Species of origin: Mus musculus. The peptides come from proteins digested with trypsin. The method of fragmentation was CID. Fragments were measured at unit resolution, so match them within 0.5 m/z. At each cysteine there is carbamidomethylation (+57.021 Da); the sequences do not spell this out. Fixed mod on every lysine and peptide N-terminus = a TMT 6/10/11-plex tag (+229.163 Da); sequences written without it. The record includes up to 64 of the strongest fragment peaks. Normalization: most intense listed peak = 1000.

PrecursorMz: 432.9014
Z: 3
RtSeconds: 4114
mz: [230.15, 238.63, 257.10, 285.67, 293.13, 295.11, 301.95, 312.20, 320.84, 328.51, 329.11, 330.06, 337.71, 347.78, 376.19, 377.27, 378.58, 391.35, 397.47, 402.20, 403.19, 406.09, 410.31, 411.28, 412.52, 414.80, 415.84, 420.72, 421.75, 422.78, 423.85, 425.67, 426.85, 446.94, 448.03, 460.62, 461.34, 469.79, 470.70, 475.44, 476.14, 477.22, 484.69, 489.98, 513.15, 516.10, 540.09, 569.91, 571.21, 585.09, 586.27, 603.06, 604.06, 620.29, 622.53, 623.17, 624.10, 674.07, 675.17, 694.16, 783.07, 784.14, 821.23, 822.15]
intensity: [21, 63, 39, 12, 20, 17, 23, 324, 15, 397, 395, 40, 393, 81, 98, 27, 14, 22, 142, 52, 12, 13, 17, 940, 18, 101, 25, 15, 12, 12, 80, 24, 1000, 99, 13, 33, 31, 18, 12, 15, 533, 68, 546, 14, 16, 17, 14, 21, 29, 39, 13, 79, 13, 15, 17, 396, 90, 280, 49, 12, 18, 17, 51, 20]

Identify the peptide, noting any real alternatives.
ASAGSAFFPGR
Posterior probability: 99%
Close rivals: none

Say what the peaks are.
y3 +PGR 329.11, y4 +F 476.14, y4++ 238.63, y5 +F 623.17, y5++ 312.20, y6++ +A 347.78, y7++ +S 391.35, b5 603.06, b5++ 301.95, b6 +A 674.07, b6++ 337.71, b7 +F 821.23, b7++ 411.28, b8++ +F 484.69, b5-H2O++ 293.13, b6-H2O++ 328.51, b7-H2O++ 402.20, p-H2O+++ 426.85, y4 M+1 477.22, b5 M+1 604.06, y5 M+1 624.10, b6 M+1 675.17, b7 M+1 822.15

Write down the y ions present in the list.
y3, y4, y5, y6 and y7.

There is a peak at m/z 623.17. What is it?
The ion y5 accounts for m/z 623.17: the last 5 residues (FFPGR), charge 1+.

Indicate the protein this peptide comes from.
Phenylalanine--tRNA ligase beta subunit (Farsb, Q9WUA2), residues 537 to 547.